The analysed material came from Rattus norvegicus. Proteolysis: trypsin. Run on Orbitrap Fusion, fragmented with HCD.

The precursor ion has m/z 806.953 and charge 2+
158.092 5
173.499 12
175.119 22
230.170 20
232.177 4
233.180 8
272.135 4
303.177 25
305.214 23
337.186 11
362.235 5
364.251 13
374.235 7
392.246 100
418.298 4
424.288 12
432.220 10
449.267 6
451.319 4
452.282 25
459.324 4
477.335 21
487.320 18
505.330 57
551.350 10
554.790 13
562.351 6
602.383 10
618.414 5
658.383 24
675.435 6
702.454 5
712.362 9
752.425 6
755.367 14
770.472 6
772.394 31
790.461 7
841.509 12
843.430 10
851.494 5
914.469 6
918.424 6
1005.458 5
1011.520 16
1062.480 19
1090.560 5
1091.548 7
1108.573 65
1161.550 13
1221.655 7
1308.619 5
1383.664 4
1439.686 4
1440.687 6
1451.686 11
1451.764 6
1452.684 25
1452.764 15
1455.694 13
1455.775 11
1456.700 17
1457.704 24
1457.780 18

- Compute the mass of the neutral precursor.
  From (m/z − 1.00728) × 2 we get 1611.891 Da.

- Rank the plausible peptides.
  {"[+304.2071]-SLPPAAPPTTSNR": "99%"}

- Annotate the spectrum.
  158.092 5 y1-NH3
173.499 12 n/a
175.119 22 y1
230.170 20 n/a
232.177 4 n/a
233.180 8 n/a
272.135 4 y2-NH3
303.177 25 n/a
305.214 23 whole tag
337.186 11 int. PPAA
362.235 5 n/a
364.251 13 a1
374.235 7 n/a
392.246 100 b1
418.298 4 n/a
424.288 12 n/a
432.220 10 n/a
449.267 6 n/a
451.319 4 n/a
452.282 25 n/a
459.324 4 n/a
477.335 21 a2
487.320 18 b2-H2O
505.330 57 b2
551.350 10 n/a
554.790 13 y11(2+)
562.351 6 n/a
602.383 10 b3
618.414 5 n/a
658.383 24 n/a
675.435 6 n/a
702.454 5 n/a
712.362 9 n/a
752.425 6 n/a
755.367 14 y7-NH3
770.472 6 b5
772.394 31 y7
790.461 7 n/a
841.509 12 b6
843.430 10 y8
851.494 5 n/a
914.469 6 y9
918.424 6 n/a
1005.458 5 n/a
1011.520 16 y10
1062.480 19 n/a
1090.560 5 y11-H2O
1091.548 7 y11-NH3
1108.573 65 y11
1161.550 13 n/a
1221.655 7 y12
1308.619 5 n/a
1383.664 4 n/a
1439.686 4 n/a
1440.687 6 n/a
1451.686 11 n/a
1451.764 6 n/a
1452.684 25 n/a
1452.764 15 n/a
1455.694 13 n/a
1455.775 11 n/a
1456.700 17 n/a
1457.704 24 n/a
1457.780 18 n/a